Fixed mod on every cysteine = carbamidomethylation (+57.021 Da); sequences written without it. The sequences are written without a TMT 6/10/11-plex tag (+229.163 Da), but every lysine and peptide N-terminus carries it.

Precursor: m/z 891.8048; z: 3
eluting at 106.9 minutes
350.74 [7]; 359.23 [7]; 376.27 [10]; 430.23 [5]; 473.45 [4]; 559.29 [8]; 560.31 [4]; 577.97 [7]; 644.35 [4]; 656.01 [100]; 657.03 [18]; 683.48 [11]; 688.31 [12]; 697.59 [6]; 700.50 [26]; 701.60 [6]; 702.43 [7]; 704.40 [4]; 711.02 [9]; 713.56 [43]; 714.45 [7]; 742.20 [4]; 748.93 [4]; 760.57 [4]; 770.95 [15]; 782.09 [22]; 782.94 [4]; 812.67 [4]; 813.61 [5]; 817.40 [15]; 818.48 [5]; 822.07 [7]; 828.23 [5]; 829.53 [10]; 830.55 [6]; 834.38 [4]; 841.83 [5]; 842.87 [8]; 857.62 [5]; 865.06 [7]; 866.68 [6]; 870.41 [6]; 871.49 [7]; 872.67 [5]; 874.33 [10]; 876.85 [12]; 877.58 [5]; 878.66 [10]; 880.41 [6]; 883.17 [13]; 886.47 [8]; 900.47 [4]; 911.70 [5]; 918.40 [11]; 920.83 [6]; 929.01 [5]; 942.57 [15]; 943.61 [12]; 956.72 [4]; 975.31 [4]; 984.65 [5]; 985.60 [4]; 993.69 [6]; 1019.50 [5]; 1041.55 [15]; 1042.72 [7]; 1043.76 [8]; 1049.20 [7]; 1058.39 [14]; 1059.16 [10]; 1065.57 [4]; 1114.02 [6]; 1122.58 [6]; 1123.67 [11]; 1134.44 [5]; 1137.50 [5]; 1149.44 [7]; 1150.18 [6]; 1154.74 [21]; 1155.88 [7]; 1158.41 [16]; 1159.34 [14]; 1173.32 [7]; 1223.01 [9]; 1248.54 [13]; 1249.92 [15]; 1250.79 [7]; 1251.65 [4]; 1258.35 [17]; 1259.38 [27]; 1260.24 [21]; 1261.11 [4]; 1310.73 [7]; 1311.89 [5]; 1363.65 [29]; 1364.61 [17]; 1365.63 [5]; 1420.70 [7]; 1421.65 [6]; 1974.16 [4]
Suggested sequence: EAEEETTNDN[Deamidated]GVLVLEPARK
Estimated confidence: 0.99
Formula: C108[13C]8H191N27[15N]2O42
Precursor mass error: +0.6 ppm
Intensity explained: 53%
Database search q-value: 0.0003
Protein: Cell surface glycoprotein MUC18 (MCAM, P43121)
Residues: 293-312
Species: Homo sapiens
Measured neutral mass: 2672.393 Da
Peak identities: 656.01 = y10(2+) | 713.56 = y11(2+) | 1363.65 = b10 | 700.50 = y4 | 1154.74 = y8 | 1364.61 = b10 M+1 | 1158.41 = y19(2+) | 942.57 = y6 | 770.95 = y12(2+) | 1041.55 = y7 | 817.40 = b5 | 1058.39 = y17(2+) | 1248.54 = b9 | 688.31 = b4 | 918.40 = b6 | 683.48 = y4-NH3 | 829.53 = y5 | 376.27 = y1 | 878.66 = y14(2+) | 711.02 = b11(2+) | 559.29 = b3 | 1042.72 = y7 M+1 | 577.97 = y8(2+) | 350.74 = y4(2+) | 1310.73 = y10 | 1155.88 = y8 M+1 | 1420.70 = b11 | 830.55 = y5 M+1 | 701.60 = y4 M+1 | 1122.58 = y18(2+) | 993.69 = y16(2+) | 1421.65 = b11 M+1 | 430.23 = b2 | 929.01 = y15(2+) | 1019.50 = b7 | 818.48 = b5 M+1 | 1311.89 = y10 M+1 | 760.57 = b12(2+) | 900.47 = b6-H2O | 560.31 = b3 M+1

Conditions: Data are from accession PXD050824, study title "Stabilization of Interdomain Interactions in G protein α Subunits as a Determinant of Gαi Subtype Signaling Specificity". organism=Homo sapiens. Proteolysis: trypsin. Acquisition: CID on Orbitrap Fusion. Fragment masses are of low resolution, good to about 0.5 m/z.